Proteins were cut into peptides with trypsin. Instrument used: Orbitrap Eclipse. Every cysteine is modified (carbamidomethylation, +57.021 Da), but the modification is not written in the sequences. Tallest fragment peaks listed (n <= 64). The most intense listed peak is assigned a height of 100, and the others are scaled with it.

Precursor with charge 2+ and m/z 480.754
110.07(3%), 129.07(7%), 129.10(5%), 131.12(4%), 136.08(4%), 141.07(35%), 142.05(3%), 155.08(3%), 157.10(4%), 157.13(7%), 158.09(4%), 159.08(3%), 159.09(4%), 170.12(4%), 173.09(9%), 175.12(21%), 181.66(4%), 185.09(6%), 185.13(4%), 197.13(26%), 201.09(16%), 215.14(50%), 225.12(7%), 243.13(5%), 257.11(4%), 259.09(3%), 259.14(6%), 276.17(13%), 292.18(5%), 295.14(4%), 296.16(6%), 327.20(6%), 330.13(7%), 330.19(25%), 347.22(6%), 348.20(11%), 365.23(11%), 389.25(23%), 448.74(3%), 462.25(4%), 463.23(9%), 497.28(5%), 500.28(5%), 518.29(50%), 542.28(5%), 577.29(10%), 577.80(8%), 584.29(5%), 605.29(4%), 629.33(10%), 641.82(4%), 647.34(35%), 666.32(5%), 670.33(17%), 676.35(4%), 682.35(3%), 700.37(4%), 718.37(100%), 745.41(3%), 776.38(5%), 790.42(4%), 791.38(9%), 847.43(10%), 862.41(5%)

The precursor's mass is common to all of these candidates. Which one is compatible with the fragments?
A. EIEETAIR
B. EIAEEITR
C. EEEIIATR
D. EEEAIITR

Choice B (EIAEEITR). In terms of matched b and y ions, the counts are 3 for A, 7 for B, 3 for C and 4 for D.

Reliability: 99%
Explained peaks:
m/z 157.13: int. IA-CO
m/z 158.09: y1-NH3+
m/z 173.09: int. AE-CO
m/z 175.12: y1+
m/z 185.13: int. IA
m/z 201.09: int. AE
m/z 215.14: a2+
m/z 225.12: b2-H2O+
m/z 243.13: b2+
m/z 259.09: int. EE
m/z 259.14: y2-NH3+
m/z 276.17: y2+
m/z 296.16: b3-H2O+
m/z 330.13: int. AEE
m/z 389.25: y3+
m/z 500.28: y4-H2O+
m/z 518.29: y4+
m/z 629.33: y5-H2O+
m/z 647.34: y5+
m/z 700.37: y6-H2O+
m/z 718.37: y6+